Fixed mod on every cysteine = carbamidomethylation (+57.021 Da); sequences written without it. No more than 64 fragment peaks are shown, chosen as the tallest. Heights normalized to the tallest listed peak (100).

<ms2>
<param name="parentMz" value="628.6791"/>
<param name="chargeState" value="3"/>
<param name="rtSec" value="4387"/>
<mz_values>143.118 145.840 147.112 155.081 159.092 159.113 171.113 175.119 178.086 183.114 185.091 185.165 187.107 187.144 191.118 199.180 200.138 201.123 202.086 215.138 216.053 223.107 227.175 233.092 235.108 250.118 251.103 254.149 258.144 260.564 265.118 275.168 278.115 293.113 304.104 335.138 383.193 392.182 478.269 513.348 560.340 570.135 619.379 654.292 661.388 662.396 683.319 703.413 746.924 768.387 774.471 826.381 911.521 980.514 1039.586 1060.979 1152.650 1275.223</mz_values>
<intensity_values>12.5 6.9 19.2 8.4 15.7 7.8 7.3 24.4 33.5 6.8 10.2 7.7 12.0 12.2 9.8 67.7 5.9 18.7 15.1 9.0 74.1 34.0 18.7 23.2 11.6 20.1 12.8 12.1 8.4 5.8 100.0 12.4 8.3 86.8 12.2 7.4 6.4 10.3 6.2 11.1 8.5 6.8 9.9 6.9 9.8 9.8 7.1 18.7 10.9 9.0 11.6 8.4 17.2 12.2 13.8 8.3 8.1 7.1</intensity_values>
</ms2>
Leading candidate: YEVSPGVLQHLTATLQK
Est. probability: 0.99
PTMs: none
Elemental formula: C85H138N22O26
Calculated mass: 1883.0153 Da
Mass error: +0.1 ppm
Share of listed intensity explained: 35%
Cleavages seen: 10 of 16
Taxon: Bos taurus
Precursor neutral mass: 1883.015 Da
Peak assignments:
ion	m/z
y1	147.112
int(PGV)	254.149
y2-NH3	258.144
a2	265.118
y2	275.168
b2	293.113
b3	392.182
y5	560.340
y6	661.388
y13++	703.413
y14++	746.924
y7	774.471
y8	911.521
y9	1039.586

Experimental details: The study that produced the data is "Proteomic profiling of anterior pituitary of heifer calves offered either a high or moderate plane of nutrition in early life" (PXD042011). The sample is from Bos taurus. Recorded for this sample: material: anterior pituitary; time: 21 weeks of age. Peptides were produced with trypsin as the protease. Spectra from Q Exactive HF, fragmentation method HCD.